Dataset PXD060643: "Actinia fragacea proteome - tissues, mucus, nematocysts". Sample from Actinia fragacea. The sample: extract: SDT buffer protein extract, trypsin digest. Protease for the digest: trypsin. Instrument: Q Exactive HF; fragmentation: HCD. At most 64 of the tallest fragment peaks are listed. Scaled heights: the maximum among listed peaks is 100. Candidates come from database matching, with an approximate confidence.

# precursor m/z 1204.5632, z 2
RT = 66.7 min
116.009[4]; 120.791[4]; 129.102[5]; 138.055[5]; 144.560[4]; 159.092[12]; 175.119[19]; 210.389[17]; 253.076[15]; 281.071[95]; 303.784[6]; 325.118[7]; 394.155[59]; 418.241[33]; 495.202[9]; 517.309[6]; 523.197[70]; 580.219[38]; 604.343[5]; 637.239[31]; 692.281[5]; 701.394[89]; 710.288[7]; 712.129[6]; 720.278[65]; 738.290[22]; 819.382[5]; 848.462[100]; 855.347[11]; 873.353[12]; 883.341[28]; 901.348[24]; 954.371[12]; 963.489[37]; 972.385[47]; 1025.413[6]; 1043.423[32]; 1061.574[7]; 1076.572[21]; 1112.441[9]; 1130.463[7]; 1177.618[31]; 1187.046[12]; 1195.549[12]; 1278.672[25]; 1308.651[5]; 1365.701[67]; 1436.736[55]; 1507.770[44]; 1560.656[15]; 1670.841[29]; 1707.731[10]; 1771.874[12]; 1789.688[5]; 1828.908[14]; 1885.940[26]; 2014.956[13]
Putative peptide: C(+39.99)HLEGGTYAASTTLDFPSVGSVR
Assignment confidence: likely, 75%
Lower-ranked matches: other - unlikely, 25%
Fragment matches:
- y1, 175.12
- a2, 253.08
- b2, 281.07
- b3, 394.16
- y4, 418.24
- a4, 495.20
- y5, 517.31
- b4, 523.20
- b5, 580.22
- y6, 604.34
- b6, 637.24
- y7, 701.39
- a7, 710.29
- b7-H2O, 720.28
- b7, 738.29
- y8, 848.46
- a8, 873.35
- b8-H2O, 883.34
- b8, 901.35
- b9-H2O, 954.37
- y9, 963.49
- b9, 972.39
- b10-H2O, 1025.41
- b10, 1043.42
- y10, 1076.57
- b11-H2O, 1112.44
- b11, 1130.46
- y11, 1177.62
- p-H2O²⁺, 1195.55
- y12, 1278.67
- y13, 1365.70
- y14, 1436.74
- y15, 1507.77
- b15, 1560.66
- y16, 1670.84
- b16, 1707.73
- y17, 1771.87
- y18, 1828.91
- y19, 1885.94
- y20, 2014.96